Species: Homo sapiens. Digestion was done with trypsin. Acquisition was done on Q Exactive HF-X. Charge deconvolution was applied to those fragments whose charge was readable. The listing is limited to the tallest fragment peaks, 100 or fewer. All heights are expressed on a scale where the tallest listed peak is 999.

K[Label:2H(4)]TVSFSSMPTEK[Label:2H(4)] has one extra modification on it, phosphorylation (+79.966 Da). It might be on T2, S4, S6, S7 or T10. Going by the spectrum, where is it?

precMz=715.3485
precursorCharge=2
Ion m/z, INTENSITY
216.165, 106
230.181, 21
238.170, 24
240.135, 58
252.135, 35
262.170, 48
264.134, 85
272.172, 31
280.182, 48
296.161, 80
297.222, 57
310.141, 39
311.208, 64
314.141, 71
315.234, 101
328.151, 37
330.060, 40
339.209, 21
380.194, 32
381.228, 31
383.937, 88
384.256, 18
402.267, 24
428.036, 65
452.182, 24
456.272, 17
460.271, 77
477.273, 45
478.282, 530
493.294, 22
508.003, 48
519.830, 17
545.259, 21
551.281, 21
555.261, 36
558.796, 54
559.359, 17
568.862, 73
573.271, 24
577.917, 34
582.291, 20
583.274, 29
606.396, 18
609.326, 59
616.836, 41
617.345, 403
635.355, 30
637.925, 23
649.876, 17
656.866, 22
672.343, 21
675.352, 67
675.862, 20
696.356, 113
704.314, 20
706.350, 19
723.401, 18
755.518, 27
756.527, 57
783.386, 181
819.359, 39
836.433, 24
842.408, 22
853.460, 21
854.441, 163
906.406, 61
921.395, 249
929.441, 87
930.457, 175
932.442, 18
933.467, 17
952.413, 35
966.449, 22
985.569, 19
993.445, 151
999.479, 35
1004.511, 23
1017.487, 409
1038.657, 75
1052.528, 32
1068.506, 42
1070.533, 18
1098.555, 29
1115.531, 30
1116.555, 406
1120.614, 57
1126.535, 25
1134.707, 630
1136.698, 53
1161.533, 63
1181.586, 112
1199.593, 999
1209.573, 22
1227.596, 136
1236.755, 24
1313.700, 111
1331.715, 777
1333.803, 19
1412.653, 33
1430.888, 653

The location is T2: K[Label:2H(4)]T[Phospho]VSFSSMPTEK[Label:2H(4)]. b2 at 314.141, y9 at 1017.487 and y10 at 1116.555 will fit T2 but will not fit S4. The ion evidence from y7 at 783.386, y9 at 1017.487 and y10 at 1116.555 matches a modified T2 and not a modification on S6. Compatible with y7 at 783.386, y9 at 1017.487 and y10 at 1116.555: T2. Not compatible: S7.

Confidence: 0.99
Fragment assignments: 1199.593 y11-H3PO4, 478.282 y4, 1017.487 y9, 1116.555 y10, 783.386 y7, 930.457 y8, 854.441 b8-H3PO4, 696.356 y6, 1181.586 b11-H3PO4, 216.165 b2-H3PO4, 315.234 b3-H3PO4, 460.271 y4-H2O, 314.141 b2, 609.326 y5, 280.182 y2, 262.170 y2-H2O, 310.141 internal-PTE-H2O, 328.151 internal-PTE, 999.479 y9-H2O, 952.413 b8, 381.228 y3, 1098.555 y10-H2O, 402.267 b4-H3PO4, 706.350 precursor-H2O++, 723.401 b7-H3PO4